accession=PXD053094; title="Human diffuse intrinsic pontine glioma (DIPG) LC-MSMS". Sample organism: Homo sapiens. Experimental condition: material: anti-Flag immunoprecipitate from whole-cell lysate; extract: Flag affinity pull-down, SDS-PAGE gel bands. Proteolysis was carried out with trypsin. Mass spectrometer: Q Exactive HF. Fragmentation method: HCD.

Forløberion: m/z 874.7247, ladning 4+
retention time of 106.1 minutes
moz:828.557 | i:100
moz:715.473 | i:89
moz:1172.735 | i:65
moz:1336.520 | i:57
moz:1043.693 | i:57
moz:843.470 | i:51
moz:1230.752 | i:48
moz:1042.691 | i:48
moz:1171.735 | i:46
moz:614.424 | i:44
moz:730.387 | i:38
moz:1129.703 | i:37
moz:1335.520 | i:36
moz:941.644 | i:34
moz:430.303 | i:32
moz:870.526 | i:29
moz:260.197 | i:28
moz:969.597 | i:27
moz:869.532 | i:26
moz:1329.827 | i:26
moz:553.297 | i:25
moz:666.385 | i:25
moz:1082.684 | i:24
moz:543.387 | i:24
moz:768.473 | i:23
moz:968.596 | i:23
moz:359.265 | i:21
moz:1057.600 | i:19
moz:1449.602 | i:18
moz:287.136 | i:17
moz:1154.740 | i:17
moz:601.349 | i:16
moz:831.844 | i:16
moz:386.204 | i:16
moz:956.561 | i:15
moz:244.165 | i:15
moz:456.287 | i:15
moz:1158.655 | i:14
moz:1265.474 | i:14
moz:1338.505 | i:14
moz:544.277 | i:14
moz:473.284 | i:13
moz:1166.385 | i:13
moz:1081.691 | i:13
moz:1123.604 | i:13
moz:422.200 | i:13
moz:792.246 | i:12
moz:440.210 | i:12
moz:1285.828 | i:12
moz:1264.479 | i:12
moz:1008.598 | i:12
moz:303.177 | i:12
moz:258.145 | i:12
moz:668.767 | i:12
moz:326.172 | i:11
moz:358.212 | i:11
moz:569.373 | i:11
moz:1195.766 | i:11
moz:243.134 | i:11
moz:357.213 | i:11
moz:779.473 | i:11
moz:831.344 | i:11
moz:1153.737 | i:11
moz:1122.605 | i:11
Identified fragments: 303.177 [y3], 473.284 [y5], 601.349 [y6], 730.387 [y7], 843.470 [y8], 956.561 [y9], 1057.600 [y10], 1158.655 [y11], 1008.598 [b8], 1123.604 [b9], 553.297 [b9-H2O^2]
Peptide call: LKLWPELQDNGGDYVSAALGPLTTLLEQGLGAR (very likely)
Error: +8.2 ppm; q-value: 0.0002; Order taken from the database: L1-Q8, N10-L22, G29-L30, G31-R33